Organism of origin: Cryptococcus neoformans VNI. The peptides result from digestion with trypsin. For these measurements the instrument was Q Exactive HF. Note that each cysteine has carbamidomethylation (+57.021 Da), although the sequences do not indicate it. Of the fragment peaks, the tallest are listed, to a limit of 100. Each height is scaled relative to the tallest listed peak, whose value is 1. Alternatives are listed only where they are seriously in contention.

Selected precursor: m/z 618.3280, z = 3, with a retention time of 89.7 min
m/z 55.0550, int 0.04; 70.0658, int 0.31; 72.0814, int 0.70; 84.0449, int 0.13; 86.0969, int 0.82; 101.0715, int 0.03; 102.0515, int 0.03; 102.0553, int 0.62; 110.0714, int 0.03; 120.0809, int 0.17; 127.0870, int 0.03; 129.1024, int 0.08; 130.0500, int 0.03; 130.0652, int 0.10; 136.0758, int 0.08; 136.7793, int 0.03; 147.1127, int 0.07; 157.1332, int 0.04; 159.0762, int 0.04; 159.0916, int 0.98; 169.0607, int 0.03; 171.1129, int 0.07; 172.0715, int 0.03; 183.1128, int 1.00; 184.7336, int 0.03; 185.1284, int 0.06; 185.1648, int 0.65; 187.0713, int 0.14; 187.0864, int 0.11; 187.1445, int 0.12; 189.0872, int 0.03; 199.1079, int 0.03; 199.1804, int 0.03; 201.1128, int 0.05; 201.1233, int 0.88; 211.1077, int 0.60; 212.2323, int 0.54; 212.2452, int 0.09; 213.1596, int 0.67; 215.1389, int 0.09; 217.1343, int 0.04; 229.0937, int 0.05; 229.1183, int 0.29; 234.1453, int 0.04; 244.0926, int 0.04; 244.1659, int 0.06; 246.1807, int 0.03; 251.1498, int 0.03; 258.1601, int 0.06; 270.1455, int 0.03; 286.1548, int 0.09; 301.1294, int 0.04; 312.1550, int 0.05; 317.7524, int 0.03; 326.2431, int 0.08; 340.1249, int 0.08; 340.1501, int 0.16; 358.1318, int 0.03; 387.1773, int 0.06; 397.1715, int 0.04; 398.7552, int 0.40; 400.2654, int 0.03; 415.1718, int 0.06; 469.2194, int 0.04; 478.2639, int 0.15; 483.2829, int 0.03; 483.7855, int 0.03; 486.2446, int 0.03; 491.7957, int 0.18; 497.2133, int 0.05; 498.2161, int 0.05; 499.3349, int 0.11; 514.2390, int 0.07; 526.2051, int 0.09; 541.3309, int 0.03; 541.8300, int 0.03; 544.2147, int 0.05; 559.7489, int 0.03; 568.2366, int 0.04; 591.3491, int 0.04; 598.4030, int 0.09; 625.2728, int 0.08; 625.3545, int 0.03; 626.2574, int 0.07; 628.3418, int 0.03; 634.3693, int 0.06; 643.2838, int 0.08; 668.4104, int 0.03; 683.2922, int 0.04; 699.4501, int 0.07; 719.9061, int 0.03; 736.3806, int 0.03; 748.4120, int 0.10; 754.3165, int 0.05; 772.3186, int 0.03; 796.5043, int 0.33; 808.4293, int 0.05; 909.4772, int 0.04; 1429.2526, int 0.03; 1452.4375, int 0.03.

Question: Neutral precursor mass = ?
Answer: 1851.962 Da, found by subtracting 1.00728 from the m/z and multiplying the difference by 3.

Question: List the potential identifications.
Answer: EVEGGNWVWPTVVRPK
Conf.: high

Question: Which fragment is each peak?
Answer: 70.0658 (P immonium); 72.0814 (V immonium); 84.0449 (E-H2O immonium); 102.0553 (a1); 129.1024 (y1-H2O); 147.1127 (y1); 159.0762 (internal EG-CO); 159.0916 (W immonium); 169.0607 (internal EG-H2O); 171.1129 (internal PT-CO); 172.0715 (internal GN); 187.0713 (internal EG); 199.1079 (internal PT); 201.1233 (a2); 211.1077 (b2-H2O); 229.0937 (internal GGN); 229.1183 (b2); 244.0926 (internal EGG); 244.1659 (y2); 258.1601 (internal WV-CO); 286.1548 (internal WV); 301.1294 (internal NW); 340.1501 (b3-H2O); 397.1715 (b4-H2O); 398.7552 (y7^2); 400.2654 (y3); 415.1718 (internal GGNW); 483.2829 (y8-NH3^2); 483.7855 (y8-NH3^2 isotope); 491.7957 (y8^2); 499.3349 (y4); 541.3309 (y9^2); 541.8300 (y9^2 isotope); 568.2366 (b6-H2O); 598.4030 (y5); 634.3693 (y10^2); 699.4501 (y6); 719.9061 (y12^2); 748.4120 (y13^2); 754.3165 (b7-H2O); 772.3186 (b7); 796.5043 (y7)

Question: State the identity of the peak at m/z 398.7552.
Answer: What appears at m/z 398.7552 is y7^2, namely the last 7 residues (PTVVRPK), charge 2+.

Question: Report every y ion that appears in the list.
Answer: y1, y2, y3, y4, y5, y6, y7, y8, y9, y10, y12 and y13.

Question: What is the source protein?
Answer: aldehyde dehydrogenase (NAD(+)) (CNAG_00735, J9VME7), residues 441 to 456.